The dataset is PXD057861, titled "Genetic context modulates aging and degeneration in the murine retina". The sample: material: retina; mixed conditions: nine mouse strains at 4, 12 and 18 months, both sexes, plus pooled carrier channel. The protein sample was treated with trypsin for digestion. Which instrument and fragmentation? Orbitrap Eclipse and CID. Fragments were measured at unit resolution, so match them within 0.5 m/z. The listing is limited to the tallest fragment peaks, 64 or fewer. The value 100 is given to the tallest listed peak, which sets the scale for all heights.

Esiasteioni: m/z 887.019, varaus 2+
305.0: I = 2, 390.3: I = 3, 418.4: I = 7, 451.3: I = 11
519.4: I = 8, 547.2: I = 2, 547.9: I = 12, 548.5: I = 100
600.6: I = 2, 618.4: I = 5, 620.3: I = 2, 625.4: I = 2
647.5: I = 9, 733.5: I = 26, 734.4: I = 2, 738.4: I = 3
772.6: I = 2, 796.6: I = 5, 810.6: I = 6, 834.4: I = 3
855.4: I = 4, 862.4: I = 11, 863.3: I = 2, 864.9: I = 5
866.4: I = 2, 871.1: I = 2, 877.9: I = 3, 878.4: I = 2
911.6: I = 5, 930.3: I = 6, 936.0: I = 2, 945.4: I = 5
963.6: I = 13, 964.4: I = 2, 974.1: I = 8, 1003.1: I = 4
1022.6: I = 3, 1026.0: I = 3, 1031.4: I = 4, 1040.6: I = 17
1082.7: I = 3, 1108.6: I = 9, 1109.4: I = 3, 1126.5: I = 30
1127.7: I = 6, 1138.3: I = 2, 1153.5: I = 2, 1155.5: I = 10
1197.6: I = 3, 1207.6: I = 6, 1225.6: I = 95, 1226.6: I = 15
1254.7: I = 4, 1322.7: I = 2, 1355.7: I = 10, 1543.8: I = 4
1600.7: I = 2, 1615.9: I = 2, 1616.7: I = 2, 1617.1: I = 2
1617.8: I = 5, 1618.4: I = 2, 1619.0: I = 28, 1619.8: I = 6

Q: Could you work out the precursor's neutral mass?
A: 1772.023 Da. Working: subtract the proton mass 1.00728 from the m/z, then multiply by 2.

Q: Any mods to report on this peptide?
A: Yes. Reportable: a TMTpro tag on the N-terminus, oxidation on M8 and a TMTpro tag on K10.

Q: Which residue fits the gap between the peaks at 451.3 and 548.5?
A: Between the peaks lies a gap of 97.2, matching proline (P), for which the residue mass is 97.1.

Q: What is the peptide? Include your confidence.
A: (+304.21)-FAPIMITM(+15.99)PK(+304.21)
Probability correct: 0.85
Alternatives: (+304.21)-FAPIM(+15.99)ITMPK(+304.21), probability 0.10

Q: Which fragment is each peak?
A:
451.3	y1 +K(+304.21)
548.5	y2 +P
796.6	y4 +TM(+15.99)
1040.6	y6 +MI
620.3	b3 +(+304.21)-FAP
733.5	b4 +I
1225.6	b8
1322.7	b9 +P
1022.6	y6-H2O
1207.6	b8-H2O
1197.6	a8
734.4	b4 13C
1226.6	b8 13C

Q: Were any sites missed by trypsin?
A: None were missed.